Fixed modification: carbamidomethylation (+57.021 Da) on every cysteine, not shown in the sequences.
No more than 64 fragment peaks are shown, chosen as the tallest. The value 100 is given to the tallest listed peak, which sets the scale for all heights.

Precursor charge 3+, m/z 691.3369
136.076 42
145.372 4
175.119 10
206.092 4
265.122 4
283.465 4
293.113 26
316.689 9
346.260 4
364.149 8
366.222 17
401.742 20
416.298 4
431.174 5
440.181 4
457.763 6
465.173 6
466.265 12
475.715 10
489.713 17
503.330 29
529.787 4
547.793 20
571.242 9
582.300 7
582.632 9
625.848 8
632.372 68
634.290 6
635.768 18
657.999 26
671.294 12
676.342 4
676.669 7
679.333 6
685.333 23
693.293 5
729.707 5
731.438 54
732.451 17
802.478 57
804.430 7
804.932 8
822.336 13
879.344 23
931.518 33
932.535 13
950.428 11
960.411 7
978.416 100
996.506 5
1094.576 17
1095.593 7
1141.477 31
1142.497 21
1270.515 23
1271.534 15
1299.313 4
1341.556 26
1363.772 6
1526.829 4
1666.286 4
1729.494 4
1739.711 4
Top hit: [-17.0265]-QTDHK[+100.0160]EGVYEAVESLKR
Est. probability: 99%
Formula: C89H138N24O33 | Monoisotopic mass: 2070.9858 Da | Precursor error: +1.5 ppm | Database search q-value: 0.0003 | Protein match: Isocitrate dehydrogenase [NAD] subunit 1, mitochondrial (IDH1, P28834) | Precursor neutral mass: 2070.989 Da
Annotation: 136.08 imm. Y; 175.12 y1; 293.11 internal YE; 316.69 y5^2; 364.15 internal YEA; 366.22 y6^2; 401.74 y7^2; 416.30 y3; 431.17 b7-H2O^2; 440.18 b7^2; 465.17 b4; 466.27 y8^2; 489.71 b8^2; 503.33 y4; 547.79 y9^2; 571.24 b9^2; 582.30 y14^3; 582.63 y14^3 13C; 625.85 y11^2; 632.37 y5; 635.77 b10^2; 671.29 b11^2; 685.33 precursor-H2O^3; 693.29 b5; 731.44 y6; 802.48 y7; 804.43 y13^2; 804.93 y13^2 13C; 822.34 b6; 879.34 b7; 931.52 y8; 960.41 b8-H2O; 978.42 b8; 1094.58 y9; 1141.48 b9; 1270.52 b10; 1341.56 b11

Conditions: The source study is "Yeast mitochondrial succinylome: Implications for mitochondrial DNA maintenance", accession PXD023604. The sample was taken from Saccharomyces cerevisiae. The study maps lysine succinylation of proteins in purified mitochondria of Saccharomyces cerevisiae. Mitoplasts from wild type and an LSC1 deletion strain (succinyl-CoA ligase subunit) were analysed in biological triplicates, with anti-succinyllysine enrichment and a protein background aliquot. Recorded for this sample: material: mitochondria (mitoplasts); genotype: wild type; extract: anti-succinyllysine enrichment. Digestion was done with trypsin. Spectra from LTQ Orbitrap Elite, fragmentation method HCD.